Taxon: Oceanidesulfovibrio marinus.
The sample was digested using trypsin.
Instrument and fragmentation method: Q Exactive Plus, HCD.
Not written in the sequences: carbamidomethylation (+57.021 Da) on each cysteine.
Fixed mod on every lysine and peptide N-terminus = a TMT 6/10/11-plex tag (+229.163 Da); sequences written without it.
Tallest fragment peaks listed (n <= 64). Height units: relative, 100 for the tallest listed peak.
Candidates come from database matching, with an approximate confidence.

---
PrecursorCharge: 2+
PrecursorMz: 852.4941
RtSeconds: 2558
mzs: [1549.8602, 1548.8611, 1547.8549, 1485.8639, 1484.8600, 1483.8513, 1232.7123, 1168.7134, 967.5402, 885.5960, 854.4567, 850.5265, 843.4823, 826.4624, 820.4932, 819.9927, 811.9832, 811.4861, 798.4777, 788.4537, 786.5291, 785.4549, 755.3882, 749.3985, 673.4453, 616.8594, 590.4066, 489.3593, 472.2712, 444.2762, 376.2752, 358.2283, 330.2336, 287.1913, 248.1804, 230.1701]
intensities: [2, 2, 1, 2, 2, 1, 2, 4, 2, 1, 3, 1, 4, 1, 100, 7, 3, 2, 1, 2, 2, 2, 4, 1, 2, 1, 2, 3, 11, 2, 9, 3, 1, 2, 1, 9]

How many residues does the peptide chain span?
The peptide has 12 residues.

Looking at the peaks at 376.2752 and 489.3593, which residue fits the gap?
Observed difference: 113.0841. Matching residue: leucine or isoleucine (L/I). Residue mass: 113.0841.

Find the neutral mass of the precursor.
In daltons, 1702.974, from (m/z − 1.00728) × 2.

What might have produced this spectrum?
GANPGEVLM(ox)TLK (99%)

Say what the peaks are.
* 376.2752 = y_1
* 489.3593 = y_2
* 590.4066 = y_3
* 850.5265 = y_5
* 1232.7123 = y_9
* 616.8594 = y_9²⁺
* 287.1913 = b_1
* 358.2283 = b_2
* 472.2712 = b_3
* 755.3882 = b_6
* 854.4567 = b_7
* 967.5402 = b_8
* 673.4453 = y_4-CH4SO
* 786.5291 = y_5-CH4SO
* 885.5960 = y_6-CH4SO
* 1168.7134 = y_9-CH4SO
* 330.2336 = a_2
* 444.2762 = a_3
* 826.4624 = a_7
* 820.4932 = prec-CH4SO²⁺
* 843.4823 = prec-H2O²⁺
* 230.1701 = whole tag

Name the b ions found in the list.
b1, b2, b3, b6, b7 and b8.